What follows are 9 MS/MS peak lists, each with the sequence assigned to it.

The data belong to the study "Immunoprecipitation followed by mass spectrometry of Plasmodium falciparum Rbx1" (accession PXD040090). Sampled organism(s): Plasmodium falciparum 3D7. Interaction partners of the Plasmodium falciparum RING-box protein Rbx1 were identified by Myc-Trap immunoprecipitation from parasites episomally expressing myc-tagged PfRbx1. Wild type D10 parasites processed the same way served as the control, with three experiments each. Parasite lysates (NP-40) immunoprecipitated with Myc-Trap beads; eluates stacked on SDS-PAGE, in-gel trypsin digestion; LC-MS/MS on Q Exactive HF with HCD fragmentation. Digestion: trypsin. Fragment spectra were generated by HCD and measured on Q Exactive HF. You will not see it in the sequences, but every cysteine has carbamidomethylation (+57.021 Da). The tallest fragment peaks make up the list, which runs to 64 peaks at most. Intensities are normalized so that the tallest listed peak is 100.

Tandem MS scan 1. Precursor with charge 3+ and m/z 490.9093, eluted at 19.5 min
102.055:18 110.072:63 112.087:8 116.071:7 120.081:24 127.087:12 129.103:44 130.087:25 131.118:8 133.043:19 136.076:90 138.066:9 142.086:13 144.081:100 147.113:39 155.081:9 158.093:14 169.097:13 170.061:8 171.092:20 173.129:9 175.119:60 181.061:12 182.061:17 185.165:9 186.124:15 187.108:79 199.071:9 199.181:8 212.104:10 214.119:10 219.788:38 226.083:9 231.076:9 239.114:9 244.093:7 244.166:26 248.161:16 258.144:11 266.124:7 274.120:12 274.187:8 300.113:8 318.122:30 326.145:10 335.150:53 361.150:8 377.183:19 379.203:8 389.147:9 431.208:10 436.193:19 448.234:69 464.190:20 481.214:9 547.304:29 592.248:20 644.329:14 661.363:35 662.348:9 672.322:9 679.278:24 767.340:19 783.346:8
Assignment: ENTHQSLNVLCR (good, 90%)
Mods: only the fixed ones
Calculated mass: 1469.7045 Da
Share of listed intensity explained: 34%
Assignments: [(448.234, "y3"), (110.072, "imm H"), (175.119, "y1"), (335.150, "y2"), (318.122, "y2-NH3"), (547.304, "y4"), (679.278, "b6-H2O"), (464.190, "b4-H2O"), (592.248, "b5-H2O"), (133.043, "imm C(cam)"), (102.055, "a1"), (158.093, "y1-NH3"), (431.208, "y3-NH3"), (226.083, "b2-H2O"), (481.214, "internal NTHQ"), (112.087, "imm R-NH3"), (379.203, "y6-NH3^2"), (244.093, "b2")]

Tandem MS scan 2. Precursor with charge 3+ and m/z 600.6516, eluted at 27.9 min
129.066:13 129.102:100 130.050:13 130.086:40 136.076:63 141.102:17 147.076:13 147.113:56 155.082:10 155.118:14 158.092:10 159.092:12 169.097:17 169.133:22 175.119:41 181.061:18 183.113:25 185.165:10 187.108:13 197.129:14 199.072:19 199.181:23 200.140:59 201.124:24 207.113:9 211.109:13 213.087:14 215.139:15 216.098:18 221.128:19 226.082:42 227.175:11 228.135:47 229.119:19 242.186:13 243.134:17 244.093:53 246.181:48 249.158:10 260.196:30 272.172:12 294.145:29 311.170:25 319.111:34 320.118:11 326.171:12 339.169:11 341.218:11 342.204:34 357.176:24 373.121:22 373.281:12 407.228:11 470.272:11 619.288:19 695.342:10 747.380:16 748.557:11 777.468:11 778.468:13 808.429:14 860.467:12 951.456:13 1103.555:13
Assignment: ENIININEIKEEDVK (firm, 99%)
Mods: none
Calculated mass: 1798.9313 Da
Share of listed intensity explained: 33%
Assignments: [(129.102, "y1-H2O"), (147.113, "y1"), (244.093, "b2"), (246.181, "y2"), (226.082, "b2-H2O"), (130.086, "y1-NH3"), (357.176, "b3"), (619.288, "y5"), (216.098, "a2"), (747.380, "y6"), (1103.555, "y9"), (860.467, "y7"), (339.169, "b3-H2O"), (341.218, "internal NII")]

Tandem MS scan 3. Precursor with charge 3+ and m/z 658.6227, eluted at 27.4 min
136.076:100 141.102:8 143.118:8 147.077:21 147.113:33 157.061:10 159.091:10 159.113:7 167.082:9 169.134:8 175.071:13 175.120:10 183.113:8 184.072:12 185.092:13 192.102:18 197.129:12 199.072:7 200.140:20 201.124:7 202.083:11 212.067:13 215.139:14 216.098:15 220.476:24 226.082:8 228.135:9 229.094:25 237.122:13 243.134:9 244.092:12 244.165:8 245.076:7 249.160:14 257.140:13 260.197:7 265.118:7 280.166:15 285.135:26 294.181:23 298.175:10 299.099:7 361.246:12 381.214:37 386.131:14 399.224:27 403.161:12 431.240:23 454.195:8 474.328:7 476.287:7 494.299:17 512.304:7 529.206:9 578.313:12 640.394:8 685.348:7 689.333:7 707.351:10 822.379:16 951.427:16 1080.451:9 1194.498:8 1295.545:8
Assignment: SSNNIYTNEEDEFHFK (firm, 99%)
Mods: none
Calculated mass: 1972.8439 Da
Share of listed intensity explained: 38%
Assignments: [(136.076, "imm Y"), (147.113, "y1"), (431.240, "y3"), (294.181, "y2"), (147.077, "a2"), (822.379, "y6"), (951.427, "y7"), (386.131, "b4-NH3"), (175.071, "b2"), (578.313, "y4"), (403.161, "b4"), (157.061, "b2-H2O"), (707.351, "y5"), (1080.451, "y8"), (529.206, "internal DEFH"), (1295.545, "y10"), (1194.498, "y9"), (689.333, "y5-H2O")]

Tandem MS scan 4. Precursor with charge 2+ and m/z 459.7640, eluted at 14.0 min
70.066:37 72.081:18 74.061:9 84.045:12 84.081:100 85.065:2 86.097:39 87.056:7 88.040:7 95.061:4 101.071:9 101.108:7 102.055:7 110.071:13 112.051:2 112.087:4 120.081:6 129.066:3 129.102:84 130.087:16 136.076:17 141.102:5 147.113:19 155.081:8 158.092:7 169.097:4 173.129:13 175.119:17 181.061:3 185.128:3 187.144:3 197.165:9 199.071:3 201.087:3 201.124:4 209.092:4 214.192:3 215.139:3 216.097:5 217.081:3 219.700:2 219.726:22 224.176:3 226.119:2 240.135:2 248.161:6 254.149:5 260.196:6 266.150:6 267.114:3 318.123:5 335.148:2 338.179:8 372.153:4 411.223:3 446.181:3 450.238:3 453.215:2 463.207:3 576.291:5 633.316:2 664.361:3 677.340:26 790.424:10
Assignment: KITLQCR (firm, 99%)
Mods: only the fixed ones
Calculated mass: 917.5117 Da
Share of listed intensity explained: 40%
Assignments: [(84.081, "imm K-NH3"), (86.097, "imm L/I"), (677.340, "y5"), (175.119, "y1"), (84.045, "imm Q-NH3"), (790.424, "y6"), (101.071, "imm Q"), (74.061, "imm T"), (101.108, "a1"), (158.092, "y1-NH3"), (318.123, "y2-NH3"), (576.291, "y4"), (112.087, "imm R-NH3"), (463.207, "y3"), (224.176, "b2-H2O"), (214.192, "a2"), (446.181, "y3-NH3"), (335.148, "y2")]

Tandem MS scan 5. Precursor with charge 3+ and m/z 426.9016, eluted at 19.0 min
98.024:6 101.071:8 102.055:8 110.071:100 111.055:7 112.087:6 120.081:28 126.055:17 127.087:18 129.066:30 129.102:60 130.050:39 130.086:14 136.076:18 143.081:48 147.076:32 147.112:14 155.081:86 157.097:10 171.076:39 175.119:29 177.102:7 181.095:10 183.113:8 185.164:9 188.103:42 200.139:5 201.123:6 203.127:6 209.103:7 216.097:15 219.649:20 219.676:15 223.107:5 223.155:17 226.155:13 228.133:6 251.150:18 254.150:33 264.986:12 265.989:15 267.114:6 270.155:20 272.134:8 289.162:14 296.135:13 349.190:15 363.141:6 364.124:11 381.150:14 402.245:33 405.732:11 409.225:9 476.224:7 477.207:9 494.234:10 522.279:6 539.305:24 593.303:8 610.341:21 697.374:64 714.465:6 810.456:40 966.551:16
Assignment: NTPGVLSAHINR (firm, 99%)
Mods: none
Calculated mass: 1277.6840 Da
Share of listed intensity explained: 41%
Assignments: [(110.071, "imm H"), (697.374, "y6"), (188.103, "a2"), (810.456, "y7"), (254.150, "internal PGV"), (402.245, "y3"), (175.119, "y1"), (539.305, "y4"), (610.341, "y5"), (270.155, "y4^2"), (966.551, "y9"), (216.097, "b2"), (349.190, "y6^2"), (289.162, "y2"), (296.135, "internal SAH"), (405.732, "y7^2"), (272.134, "y2-NH3"), (522.279, "y4-NH3"), (112.087, "imm R-NH3")]

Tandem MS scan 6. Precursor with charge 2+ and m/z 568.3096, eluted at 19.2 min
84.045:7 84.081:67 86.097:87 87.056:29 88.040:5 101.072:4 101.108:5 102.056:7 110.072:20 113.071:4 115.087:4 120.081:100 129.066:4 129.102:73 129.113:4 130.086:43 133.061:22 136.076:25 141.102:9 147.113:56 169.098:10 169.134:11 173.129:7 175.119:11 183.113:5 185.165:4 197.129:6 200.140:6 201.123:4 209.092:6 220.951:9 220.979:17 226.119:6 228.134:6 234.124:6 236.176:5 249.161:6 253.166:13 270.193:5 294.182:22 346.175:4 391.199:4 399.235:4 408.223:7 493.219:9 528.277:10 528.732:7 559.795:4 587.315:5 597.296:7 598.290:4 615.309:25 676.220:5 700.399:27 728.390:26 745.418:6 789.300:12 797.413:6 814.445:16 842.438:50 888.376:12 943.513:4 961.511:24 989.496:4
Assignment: IREESLNFK (firm, 99%)
Mods: none
Calculated mass: 1134.6033 Da
Share of listed intensity explained: 74%
Assignments: [(120.081, "imm F"), (86.097, "imm L/I"), (129.102, "y1-H2O"), (84.081, "imm K-NH3"), (147.113, "y1"), (842.438, "b7"), (130.086, "y1-NH3"), (87.056, "imm N"), (700.399, "a6"), (728.390, "b6"), (615.309, "b5"), (961.511, "a8"), (294.182, "y2"), (814.445, "a7"), (253.166, "b2-NH3"), (528.277, "b4"), (408.223, "y3"), (597.296, "b5-H2O"), (173.129, "internal SL-CO"), (84.045, "imm E-H2O"), (102.056, "imm E"), (200.140, "internal LN-CO"), (228.134, "internal LN"), (587.315, "a5"), (270.193, "b2"), (183.113, "internal SL-H2O"), (101.108, "imm K"), (201.123, "internal SL"), (399.235, "b3"), (129.113, "imm R"), (391.199, "y3-NH3"), (559.795, "precursor-NH3^2"), (989.496, "b8")]

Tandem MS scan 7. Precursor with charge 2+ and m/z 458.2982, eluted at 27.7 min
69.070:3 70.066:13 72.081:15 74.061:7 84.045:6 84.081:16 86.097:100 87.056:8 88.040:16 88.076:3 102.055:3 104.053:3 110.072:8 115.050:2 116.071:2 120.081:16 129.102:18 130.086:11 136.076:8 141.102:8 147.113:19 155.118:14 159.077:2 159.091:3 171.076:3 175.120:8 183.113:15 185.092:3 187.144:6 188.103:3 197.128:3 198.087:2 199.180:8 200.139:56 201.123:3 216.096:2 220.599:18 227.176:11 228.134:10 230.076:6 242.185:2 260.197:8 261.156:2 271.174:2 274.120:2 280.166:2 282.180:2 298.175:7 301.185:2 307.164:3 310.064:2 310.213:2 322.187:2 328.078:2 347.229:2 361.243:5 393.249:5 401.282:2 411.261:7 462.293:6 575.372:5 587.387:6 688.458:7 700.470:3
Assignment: NILLTTIK (firm, 99%)
Mods: none
Calculated mass: 914.5801 Da
Share of listed intensity explained: 55%
Assignments: [(86.097, "imm L/I"), (200.139, "a2"), (147.113, "y1"), (129.102, "y1-H2O"), (84.081, "imm K-NH3"), (130.086, "y1-NH3"), (227.176, "internal IL"), (228.134, "b2"), (260.197, "y2"), (199.180, "internal IL-CO"), (87.056, "a1"), (688.458, "y6"), (74.061, "imm T"), (462.293, "y4"), (361.243, "y3"), (575.372, "y5"), (242.185, "y2-H2O"), (401.282, "y7^2")]

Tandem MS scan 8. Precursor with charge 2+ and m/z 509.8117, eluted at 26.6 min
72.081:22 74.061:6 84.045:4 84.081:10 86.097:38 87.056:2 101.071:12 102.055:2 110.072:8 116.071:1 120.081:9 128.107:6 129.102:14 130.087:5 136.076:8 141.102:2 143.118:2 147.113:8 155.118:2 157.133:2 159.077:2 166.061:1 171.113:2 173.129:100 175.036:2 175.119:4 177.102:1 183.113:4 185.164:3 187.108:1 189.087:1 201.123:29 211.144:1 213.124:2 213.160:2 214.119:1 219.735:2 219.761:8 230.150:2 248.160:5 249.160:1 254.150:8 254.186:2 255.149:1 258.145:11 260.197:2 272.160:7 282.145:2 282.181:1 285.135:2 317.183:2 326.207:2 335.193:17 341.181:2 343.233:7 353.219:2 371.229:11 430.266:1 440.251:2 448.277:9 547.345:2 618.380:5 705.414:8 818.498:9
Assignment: TVLSAVISTK (firm, 99%)
Mods: none
Calculated mass: 1017.6070 Da
Share of listed intensity explained: 76%
Assignments: [(173.129, "a2"), (86.097, "imm L/I"), (201.123, "b2"), (72.081, "imm V"), (335.193, "y3"), (129.102, "y1-H2O"), (371.229, "internal VLSA"), (258.145, "internal SAV"), (84.081, "imm K-NH3"), (448.277, "y4"), (818.498, "y8"), (147.113, "y1"), (254.150, "internal LSA-H2O"), (705.414, "y7"), (272.160, "internal LSA"), (74.061, "a1"), (130.087, "y1-NH3"), (248.160, "y2"), (618.380, "y6"), (183.113, "b2-H2O"), (185.164, "internal VL-CO"), (143.118, "internal AV-CO"), (547.345, "y5"), (159.077, "internal SA"), (213.160, "internal VL"), (171.113, "internal AV"), (230.150, "y2-H2O"), (317.183, "y3-H2O"), (430.266, "y4-H2O"), (189.087, "internal ST")]

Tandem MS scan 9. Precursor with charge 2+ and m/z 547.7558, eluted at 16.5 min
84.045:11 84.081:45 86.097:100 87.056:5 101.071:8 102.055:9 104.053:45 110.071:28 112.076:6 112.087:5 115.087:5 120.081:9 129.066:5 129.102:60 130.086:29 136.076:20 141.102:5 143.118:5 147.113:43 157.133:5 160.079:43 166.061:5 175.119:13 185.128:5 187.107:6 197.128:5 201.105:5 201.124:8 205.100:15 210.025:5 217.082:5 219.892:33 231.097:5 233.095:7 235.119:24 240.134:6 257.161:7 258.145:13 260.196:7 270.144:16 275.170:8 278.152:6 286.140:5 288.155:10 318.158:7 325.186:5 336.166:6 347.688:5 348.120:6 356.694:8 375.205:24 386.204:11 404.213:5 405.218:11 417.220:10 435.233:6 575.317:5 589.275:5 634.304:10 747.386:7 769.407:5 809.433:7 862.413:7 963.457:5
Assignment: MTDLTEEQK (firm, 99%)
Mods: none
Calculated mass: 1093.4961 Da
Share of listed intensity explained: 52%
Assignments: [(86.097, "imm L/I"), (129.102, "y1-H2O"), (84.081, "imm K-NH3"), (104.053, "imm M"), (147.113, "y1"), (130.086, "y1-NH3"), (205.100, "a2"), (258.145, "y2-NH3"), (84.045, "imm E-H2O"), (386.204, "y3-H2O"), (634.304, "y5"), (102.055, "imm E"), (101.071, "imm Q"), (275.170, "y2"), (862.413, "y7"), (747.386, "y6"), (233.095, "b2"), (257.161, "y2-H2O"), (348.120, "b3"), (404.213, "y3"), (963.457, "y8")]